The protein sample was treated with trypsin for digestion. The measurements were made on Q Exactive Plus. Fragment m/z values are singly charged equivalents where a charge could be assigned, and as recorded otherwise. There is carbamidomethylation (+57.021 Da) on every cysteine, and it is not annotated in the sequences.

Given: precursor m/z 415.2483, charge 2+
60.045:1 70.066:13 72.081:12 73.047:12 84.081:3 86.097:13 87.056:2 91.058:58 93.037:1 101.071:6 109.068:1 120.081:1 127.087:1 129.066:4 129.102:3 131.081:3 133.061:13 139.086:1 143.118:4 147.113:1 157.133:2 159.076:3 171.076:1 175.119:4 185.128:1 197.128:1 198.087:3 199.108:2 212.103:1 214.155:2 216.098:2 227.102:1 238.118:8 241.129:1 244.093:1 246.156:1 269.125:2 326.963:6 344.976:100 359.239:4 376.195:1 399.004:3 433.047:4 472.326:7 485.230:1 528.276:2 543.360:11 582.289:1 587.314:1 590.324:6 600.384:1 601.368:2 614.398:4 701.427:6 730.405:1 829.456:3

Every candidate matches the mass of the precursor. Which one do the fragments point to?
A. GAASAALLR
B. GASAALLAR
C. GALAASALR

B, which is GASAALLAR. b and y ions matched to peaks: 5 for A, 9 for B and 4 for C.

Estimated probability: 0.99
Ion assignments:
  60.045 immonium S
  86.097 immonium L/I
  101.071 a2+
  129.066 b2+
  175.119 y1+
  198.087 b3-H2O+
  216.098 b3+
  246.156 y2+
  269.125 b4-H2O+
  359.239 y3+
  472.326 y4+
  543.360 y5+
  614.398 y6+
  701.427 y7+